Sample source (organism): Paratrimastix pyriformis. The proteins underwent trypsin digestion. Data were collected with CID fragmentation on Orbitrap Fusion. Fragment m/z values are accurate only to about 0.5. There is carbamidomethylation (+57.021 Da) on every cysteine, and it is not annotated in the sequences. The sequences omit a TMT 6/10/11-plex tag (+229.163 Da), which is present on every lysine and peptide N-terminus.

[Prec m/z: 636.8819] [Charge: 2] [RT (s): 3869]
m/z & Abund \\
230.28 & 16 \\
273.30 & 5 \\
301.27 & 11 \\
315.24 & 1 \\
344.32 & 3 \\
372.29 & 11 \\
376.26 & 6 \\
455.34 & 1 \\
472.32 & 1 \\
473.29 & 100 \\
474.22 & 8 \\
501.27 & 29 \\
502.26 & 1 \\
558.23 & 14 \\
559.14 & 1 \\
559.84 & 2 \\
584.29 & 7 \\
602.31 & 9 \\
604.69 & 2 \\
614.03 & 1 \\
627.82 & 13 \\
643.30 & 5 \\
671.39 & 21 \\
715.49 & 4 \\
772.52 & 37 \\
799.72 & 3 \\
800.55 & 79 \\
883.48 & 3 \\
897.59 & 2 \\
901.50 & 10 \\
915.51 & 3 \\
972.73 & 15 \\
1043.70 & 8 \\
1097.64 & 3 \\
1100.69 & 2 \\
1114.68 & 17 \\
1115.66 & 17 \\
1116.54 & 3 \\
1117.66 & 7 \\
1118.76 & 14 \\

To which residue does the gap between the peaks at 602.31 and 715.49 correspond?
The step is 113.18; leucine or isoleucine (L/I) has residue mass 113.08 and matches it.

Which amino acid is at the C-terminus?
Lysine, symbol K.

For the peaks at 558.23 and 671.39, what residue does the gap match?
The difference is 113.16, which corresponds to leucine or isoleucine (L/I), residue mass 113.08.

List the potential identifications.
{"AAEGLEPK": 0.99}

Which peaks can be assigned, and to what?
- 376.26: y1+
- 602.31: y3+
- 715.49: y4+
- 772.52: y5+
- 901.50: y6+
- 972.73: y7+
- 301.27: b1+
- 372.29: b2+
- 501.27: b3+
- 558.23: b4+
- 671.39: b5+
- 800.55: b6+
- 455.34: y2-H2O+
- 584.29: y3-H2O+
- 883.48: y6-H2O+
- 273.30: a1+
- 344.32: a2+
- 643.30: a5+
- 473.29: y2+ or a3+
- 627.82: p-H2O++
- 502.26: b3+ M+1
- 559.14: b4+ M+1

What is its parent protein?
Equilibrative Nucleoside Transporter (PAPYR_2860, A0ABQ8UUF7), residues 422 to 429.